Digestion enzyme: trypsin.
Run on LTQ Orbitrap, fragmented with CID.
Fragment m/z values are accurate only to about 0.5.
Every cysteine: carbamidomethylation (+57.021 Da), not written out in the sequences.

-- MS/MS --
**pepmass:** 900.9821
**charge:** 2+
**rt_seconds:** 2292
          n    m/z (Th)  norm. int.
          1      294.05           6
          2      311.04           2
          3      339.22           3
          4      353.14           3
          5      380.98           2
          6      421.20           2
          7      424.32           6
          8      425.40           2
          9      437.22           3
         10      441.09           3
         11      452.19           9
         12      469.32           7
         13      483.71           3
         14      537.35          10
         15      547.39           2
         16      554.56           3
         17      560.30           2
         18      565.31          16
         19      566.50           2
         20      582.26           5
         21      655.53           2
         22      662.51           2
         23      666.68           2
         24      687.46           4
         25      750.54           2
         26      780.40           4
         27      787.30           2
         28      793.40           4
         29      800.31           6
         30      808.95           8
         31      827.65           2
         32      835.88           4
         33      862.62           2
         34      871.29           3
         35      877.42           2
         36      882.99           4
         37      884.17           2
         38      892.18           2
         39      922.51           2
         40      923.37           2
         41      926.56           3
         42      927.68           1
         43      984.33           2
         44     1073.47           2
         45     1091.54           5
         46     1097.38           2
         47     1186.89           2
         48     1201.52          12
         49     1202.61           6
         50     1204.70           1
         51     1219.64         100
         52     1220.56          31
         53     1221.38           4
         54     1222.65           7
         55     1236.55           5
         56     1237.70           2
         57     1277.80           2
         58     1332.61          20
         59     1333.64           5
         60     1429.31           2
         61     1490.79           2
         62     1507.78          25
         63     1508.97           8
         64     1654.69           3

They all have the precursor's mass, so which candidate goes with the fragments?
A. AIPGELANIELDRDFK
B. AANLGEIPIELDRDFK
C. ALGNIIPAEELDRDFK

The answer is ALGNIIPAEELDRDFK, option C. The number of matched b and y ions is 12 for A, 10 for B and 16 for C.

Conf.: 99%
Interpreted peaks:
294.05 → y2
339.22 → b4-NH3
452.19 → b5-NH3
469.32 → b5
565.31 → y4 or b6-NH3
582.26 → b6
780.40 → y13^2
793.40 → y6
808.95 → y14^2
862.62 → b9-NH3
922.51 → y7
1201.52 → y10-H2O
1219.64 → y10
1220.56 → y10 13C
1236.55 → b12
1237.70 → b12 13C
1332.61 → y11
1333.64 → y11 13C
1507.78 → b14
1508.97 → b14 13C
1654.69 → b15